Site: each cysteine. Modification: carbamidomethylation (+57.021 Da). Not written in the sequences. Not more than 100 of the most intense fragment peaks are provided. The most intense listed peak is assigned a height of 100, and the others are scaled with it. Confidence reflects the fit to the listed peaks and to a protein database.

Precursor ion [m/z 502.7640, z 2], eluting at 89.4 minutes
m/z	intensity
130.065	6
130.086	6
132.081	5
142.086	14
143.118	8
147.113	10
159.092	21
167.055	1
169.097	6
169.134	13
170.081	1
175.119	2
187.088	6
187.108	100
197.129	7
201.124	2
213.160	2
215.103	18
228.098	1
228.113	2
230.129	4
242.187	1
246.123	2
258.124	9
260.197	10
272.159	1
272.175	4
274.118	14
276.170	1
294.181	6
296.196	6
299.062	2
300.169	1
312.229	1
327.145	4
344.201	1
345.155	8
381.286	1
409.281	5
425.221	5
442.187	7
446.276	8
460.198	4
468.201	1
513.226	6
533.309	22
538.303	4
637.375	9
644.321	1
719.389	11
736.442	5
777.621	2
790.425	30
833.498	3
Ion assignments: 147.113 is y1+, 260.197 is y2+, 446.276 is y3+, 533.309 is y4+, 719.389 is y5+, 790.425 is y6+, 215.103 is b2+, 130.086 is y1-NH3+, 242.187 is y2-H2O+, 187.108 is a2+, 230.129 is int. AW-CO, 246.123 is int. WS-CO, 258.124 is int. AW, 272.175 is int. WL-CO, 274.118 is int. WS, 300.169 is int. WL, 327.145 is int. AWS-H2O, 345.155 is int. AWS, 442.187 is int. WSW-H2O, 460.198 is int. WSW, 159.092 is imm W
ID: DVAWSWLK (prob. 99%)
Elemental formula: C49H69N11O12; Calculated mass: 1003.5127 Da; Intensity explained: 68%; Bond coverage: 6 of 7; Protein: Aminopeptidase (KK1_040231, A0A151R7C2); Location: 779-786; Species: Cajanus cajan
Likely interfering peptide: AVPVVLMFK (2+, m/z 502.30): 294.181 is y2+, 425.221 is y3+, 538.303 is y4+, 637.375 is y5+, 736.442 is y6+, 833.498 is y7+

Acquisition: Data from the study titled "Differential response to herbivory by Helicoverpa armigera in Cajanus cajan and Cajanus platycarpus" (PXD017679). Sample source (organism): Cajanus cajan. Sample details: material: leaf. Digested with trypsin. Which instrument? Q Exactive HF.